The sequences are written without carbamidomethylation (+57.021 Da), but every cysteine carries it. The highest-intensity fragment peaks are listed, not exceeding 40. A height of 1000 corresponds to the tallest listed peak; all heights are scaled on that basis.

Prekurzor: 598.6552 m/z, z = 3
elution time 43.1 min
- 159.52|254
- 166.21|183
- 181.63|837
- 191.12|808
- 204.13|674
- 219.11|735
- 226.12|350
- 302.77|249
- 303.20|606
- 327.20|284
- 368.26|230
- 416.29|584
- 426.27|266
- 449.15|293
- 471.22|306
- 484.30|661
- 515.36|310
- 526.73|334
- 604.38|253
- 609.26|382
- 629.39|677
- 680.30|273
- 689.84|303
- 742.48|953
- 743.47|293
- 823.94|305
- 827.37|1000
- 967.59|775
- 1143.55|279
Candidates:
1. FAIDHNEPQLNVIVGK [99%]
PTMs: none
Mass error: -1.9 ppm
Share of listed intensity explained: 64%
Bonds covered: 9 of 15
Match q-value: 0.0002
Protein's organism: Saccharomyces cerevisiae
Precursor neutral mass: 1792.944 Da
Interpreted peaks: y2 = 204.13, y3 = 303.20, y4 = 416.29, y5 = 515.36, y6 = 629.39, y7 = 742.48, y9 = 967.59, y9++ = 484.30, y15++ = 823.94, b2 = 219.11, b7 = 827.37, b12++ = 689.84, a2 = 191.12, internal-LNV = 327.20

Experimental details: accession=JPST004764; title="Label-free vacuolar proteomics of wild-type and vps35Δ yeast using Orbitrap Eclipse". Species of origin: Saccharomyces cerevisiae. Conditions of this sample: strain: BY4741; material: isolated vacuoles; genotype: wild type; time: stationary phase. Protease for the digest: trypsin. The mass spectrometer used was Orbitrap Eclipse, with HCD as the fragmentation method.